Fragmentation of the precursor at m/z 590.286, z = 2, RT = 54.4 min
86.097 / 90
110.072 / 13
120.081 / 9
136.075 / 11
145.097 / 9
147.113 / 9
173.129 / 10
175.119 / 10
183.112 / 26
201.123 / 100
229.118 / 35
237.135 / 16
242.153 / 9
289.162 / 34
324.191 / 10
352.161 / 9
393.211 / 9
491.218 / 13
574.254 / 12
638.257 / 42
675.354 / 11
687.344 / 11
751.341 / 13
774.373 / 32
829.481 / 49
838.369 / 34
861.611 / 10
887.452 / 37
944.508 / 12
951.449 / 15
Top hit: EVLSIM(ox)SDNR
Assignment confidence: secure
Close rivals: none found
Mods: oxidation on M6
Calculated mass: 1178.5601 Da
Intensity explained: 69%
Backbone bonds with an ion: 7 of 9
Taxon: Chlamydomonas reinhardtii
Precursor neutral mass: 1178.557 Da
Fragment assignments:
86.097 / 90 imm(L/I)
110.072 / 13 none
120.081 / 9 none
136.075 / 11 none
145.097 / 9 none
147.113 / 9 none
173.129 / 10 none
175.119 / 10 y(1)
183.112 / 26 none
201.123 / 100 a(2)
229.118 / 35 b(2)
237.135 / 16 none
242.153 / 9 none
289.162 / 34 y(2)
324.191 / 10 b(3)-H2O
352.161 / 9 none
393.211 / 9 none
491.218 / 13 y(4)
574.254 / 12 y(5)-CH4SO
638.257 / 42 y(5)
675.354 / 11 none
687.344 / 11 y(6)-CH4SO
751.341 / 13 y(6)
774.373 / 32 y(7)-CH4SO
829.481 / 49 none
838.369 / 34 y(7)
861.611 / 10 none
887.452 / 37 y(8)-CH4SO
944.508 / 12 none
951.449 / 15 y(8)

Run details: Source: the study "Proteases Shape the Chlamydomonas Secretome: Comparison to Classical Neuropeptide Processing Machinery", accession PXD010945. Taxon: Chlamydomonas reinhardtii. Conditions of this sample: material: soluble secretome of mating gametes; extract: SDS-PAGE gel slice, tryptic digest. The protease used was trypsin. The instrument was Orbitrap Fusion.